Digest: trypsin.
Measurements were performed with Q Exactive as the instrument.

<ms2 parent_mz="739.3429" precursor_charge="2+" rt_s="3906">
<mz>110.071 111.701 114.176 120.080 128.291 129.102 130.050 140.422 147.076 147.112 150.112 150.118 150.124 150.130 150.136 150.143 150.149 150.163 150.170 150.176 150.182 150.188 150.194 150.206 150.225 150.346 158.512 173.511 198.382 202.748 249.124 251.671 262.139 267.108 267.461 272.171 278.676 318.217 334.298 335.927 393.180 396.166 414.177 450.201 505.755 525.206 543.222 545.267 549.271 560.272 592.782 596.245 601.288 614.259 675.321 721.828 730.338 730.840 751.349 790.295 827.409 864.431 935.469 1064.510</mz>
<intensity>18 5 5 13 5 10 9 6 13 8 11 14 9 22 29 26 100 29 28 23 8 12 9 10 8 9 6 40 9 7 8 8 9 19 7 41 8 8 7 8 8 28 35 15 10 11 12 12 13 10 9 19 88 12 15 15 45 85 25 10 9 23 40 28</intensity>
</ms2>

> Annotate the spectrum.
147.112: y1+ +K, 262.139: y2+ +D, 393.180: y3+ +M, 450.201: y4+ +G, 549.271: y5+ +V, 751.349: y7+ +VC, 864.431: y8+ +I, 935.469: y9+ +A, 1064.510: y10+ +E, 601.288: y11++ +H, 414.177: b3+ +EFH, 543.222: b4+ +E, 614.259: b5+ +A, 129.102: y1-H2O+, 396.166: b3-H2O+, 525.206: b4-H2O+, 596.245: b5-H2O+, 249.124: a2+, 730.338: parent-H2O++, 267.108: HE internal, 110.071: imm. H, 120.080: imm. F

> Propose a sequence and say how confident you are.
1) EFHEAIVCVGMDK: very high

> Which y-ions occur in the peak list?
y1, y2, y3, y4, y5, y7, y8, y9, y10 and y11.

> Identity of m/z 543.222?
The peak at m/z 543.222 belongs to b4+, i.e. the first 4 residues (EFHE), charge 1+.

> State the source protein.
Lipocalin/cytosolic fatty-acid binding domain-containing protein (LOC100050100, A0A9L0RPN5), residues 158 to 170.

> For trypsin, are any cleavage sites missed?
Zero.